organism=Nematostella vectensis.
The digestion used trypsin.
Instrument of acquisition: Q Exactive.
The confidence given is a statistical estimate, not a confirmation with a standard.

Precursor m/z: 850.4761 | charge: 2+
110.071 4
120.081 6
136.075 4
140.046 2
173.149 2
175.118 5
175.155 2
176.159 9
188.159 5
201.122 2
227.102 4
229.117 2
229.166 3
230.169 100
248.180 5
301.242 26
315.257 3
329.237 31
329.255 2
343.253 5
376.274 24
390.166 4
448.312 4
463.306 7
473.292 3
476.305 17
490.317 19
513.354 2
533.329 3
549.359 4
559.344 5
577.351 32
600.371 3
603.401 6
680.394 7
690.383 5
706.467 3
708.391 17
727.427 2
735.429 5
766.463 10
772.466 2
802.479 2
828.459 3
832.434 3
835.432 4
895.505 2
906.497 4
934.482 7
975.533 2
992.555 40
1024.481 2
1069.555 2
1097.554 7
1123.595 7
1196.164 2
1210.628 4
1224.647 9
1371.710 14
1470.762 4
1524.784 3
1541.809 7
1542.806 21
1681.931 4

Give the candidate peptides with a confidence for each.
[TMT6plex]-VFTMPEYLNK[TMT6plex] [99%]

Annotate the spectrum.
mz,ion
120.08,imm F
136.08,imm Y
227.10,PE internal
230.17,whole tag
301.24,a1+
329.24,b1+
376.27,y1+
390.17,PEY internal
448.31,a2+
473.29,y2-NH3+
476.31,b2+
490.32,y2+
549.36,a3+
559.34,b3-H2O+
577.35,b3+
603.40,y3+
680.39,a4+
690.38,b4-H2O+
708.39,b4+
766.46,y4+
895.51,y5+
906.50,a6+
934.48,b6+
975.53,y6-NH3+
992.56,y6+
1069.56,a7+
1097.55,b7+
1123.60,y7+
1210.63,b8+
1224.65,y8+
1371.71,y9+

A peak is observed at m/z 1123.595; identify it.
m/z 1123.595 is due to y7+, that is, the last 7 residues (MPEYLNK), charge 1+.